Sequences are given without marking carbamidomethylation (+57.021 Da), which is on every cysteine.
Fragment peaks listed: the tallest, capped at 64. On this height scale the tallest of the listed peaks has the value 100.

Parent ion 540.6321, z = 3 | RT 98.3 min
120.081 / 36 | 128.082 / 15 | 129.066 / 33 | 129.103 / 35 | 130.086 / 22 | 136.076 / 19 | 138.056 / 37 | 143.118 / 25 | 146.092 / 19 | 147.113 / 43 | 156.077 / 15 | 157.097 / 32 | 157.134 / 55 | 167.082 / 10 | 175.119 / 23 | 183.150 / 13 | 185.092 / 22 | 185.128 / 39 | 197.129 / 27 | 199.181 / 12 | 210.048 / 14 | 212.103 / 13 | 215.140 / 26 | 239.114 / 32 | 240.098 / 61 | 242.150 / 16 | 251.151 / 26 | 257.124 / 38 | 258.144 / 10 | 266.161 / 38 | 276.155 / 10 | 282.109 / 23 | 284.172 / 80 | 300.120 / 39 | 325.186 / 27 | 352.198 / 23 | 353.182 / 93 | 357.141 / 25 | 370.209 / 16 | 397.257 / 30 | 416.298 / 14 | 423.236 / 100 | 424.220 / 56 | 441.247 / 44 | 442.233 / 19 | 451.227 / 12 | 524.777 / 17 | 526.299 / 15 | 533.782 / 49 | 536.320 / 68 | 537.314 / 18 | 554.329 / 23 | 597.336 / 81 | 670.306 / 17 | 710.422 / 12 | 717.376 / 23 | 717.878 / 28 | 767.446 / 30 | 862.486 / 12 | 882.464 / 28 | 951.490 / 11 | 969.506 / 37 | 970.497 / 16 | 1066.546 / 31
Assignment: QQIAIPSDGIAEIHK
Reliability: very high
Modified residues: none
Molecular formula: C71H118N20O23
Calculated mass: 1618.8679 Da
Error: +4.1 ppm
Matched intensity: 72%
Observed mass: 1618.874 Da
Marked peaks: 423.236 [b(4)-H2O]; 353.182 [b(3)-NH3]; 597.336 [y(5)]; 284.172 [y(2)]; 536.320 [b(5)-H2O]; 240.098 [b(2)-NH3]; 424.220 [b(4)-NH3]; 157.134 [internal IA-CO]; 533.782 [y(10)++]; 441.247 [b(4)]; 147.113 [y(1)]; 185.128 [internal IA]; 300.120 [internal PSD]; 257.124 [b(2)]; 266.161 [y(2)-H2O]; 969.506 [y(9)]; 129.103 [y(1)-H2O]; 157.097 [internal PS-CO]; 239.114 [b(2)-H2O]; 1066.546 [y(10)]; 397.257 [y(3)]; 767.446 [y(7)]; 882.464 [y(8)]; 251.151 [internal IH]; 357.141 [internal PSDG]; 352.198 [b(3)-H2O]; 554.329 [b(5)]; 282.109 [internal PSD-H2O]; 185.092 [internal PS]; 130.086 [y(1)-NH3]; 524.777 [y(10)-H2O++]; 370.209 [b(3)]; 242.150 [internal QI]; 526.299 [y(4)]; 710.422 [y(6)]; 951.490 [y(9)-H2O]; 167.082 [internal PS-H2O]

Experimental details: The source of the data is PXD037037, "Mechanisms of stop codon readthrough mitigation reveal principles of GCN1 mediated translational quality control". Organisms in this study: Caenorhabditis elegans and Homo sapiens. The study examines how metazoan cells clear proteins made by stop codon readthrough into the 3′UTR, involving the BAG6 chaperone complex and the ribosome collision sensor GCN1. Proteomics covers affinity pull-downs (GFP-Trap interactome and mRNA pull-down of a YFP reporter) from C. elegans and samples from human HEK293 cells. Proteins were subjected to digestion with trypsin. Mass spectrometer: Q Exactive HF. Fragmentation method: HCD.